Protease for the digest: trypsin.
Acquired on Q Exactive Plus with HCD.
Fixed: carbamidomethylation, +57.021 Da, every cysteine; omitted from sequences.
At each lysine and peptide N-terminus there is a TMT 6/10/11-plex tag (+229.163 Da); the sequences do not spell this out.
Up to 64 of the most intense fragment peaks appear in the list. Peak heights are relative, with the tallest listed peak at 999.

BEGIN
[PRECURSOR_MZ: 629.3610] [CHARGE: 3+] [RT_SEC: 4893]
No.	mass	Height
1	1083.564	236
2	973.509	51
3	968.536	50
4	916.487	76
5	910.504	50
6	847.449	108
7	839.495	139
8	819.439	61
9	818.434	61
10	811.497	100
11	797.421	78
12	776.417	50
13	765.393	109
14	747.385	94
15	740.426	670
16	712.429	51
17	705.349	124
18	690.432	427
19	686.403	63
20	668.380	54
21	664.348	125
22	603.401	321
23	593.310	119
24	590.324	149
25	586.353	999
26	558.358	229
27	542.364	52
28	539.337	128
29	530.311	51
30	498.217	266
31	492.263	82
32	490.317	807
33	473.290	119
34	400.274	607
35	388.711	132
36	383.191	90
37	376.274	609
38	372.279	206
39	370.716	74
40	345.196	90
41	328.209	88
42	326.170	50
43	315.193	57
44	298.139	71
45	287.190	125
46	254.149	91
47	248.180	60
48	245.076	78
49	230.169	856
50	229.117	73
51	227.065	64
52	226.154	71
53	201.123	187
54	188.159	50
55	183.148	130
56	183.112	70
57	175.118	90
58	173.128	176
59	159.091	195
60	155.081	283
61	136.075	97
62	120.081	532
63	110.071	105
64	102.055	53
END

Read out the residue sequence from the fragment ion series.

Precursor m/z 629.3610, charge 3+, neutral mass 1885.061 Da.

y series, C-terminal end first, starting from the mass of water plus a proton (19.018):
y1 376.274: +357.256 = K(+229.16)
y2 490.317: +114.043 = N
y3 603.401: +113.084 = L/I
y4 690.432: +87.031 = S
The gap from the last y ion to the whole peptide (MH+) is 1195.64, which corresponds to residues left unassigned

From the N-terminus, the b series, with one proton (1.007) as its origin:
b1 287.190: +286.183 = G with the terminal +229.16
b2 400.274: +113.084 = L/I
b3 586.353: +186.079 = W
b5 740.426: +154.073 = a gap that could be G + P
b6 839.495: +99.069 = V
b7 968.536: +129.041 = E
b8 1083.564: +115.028 = D

From b 1083.564, y 690.432 and the neutral mass: 113.08 = L/I

Putting the steps together: GLW(154.073 Da)VEDLSLNK. This is not a full sequence. L is written for L/I.

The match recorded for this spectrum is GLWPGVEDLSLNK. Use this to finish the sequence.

154.073 = PG (calculated 154.074)
The whole peptide comes to 1885.071 Da, against 1885.061 measured.

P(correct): 99%
Fragment ions: y1 +K = 376.274, y2 +N = 490.317, y3 +L = 603.401, y4 +S = 690.432, b1 +G = 287.190, b2 +L = 400.274, b3 +W = 586.353, b5 +PG = 740.426, b6 +V = 839.495, b7 +E = 968.536, b8 +D = 1083.564, y2-NH3 = 473.290, a2 = 372.279, a3 = 558.358, a5 = 712.429, a6 = 811.497, int(PG) = 155.081, int(LS-CO) = 173.128, int(LS-H2O) = 183.112, int(LS) = 201.123, int(ED-H2O) = 227.065, int(VE) = 229.117, int(ED) = 245.076, int(PGV) = 254.149, int(PGVE) = 383.191, int(PGVED) = 498.217, imm(E) = 102.055, imm(W) = 159.091, whole tag = 230.169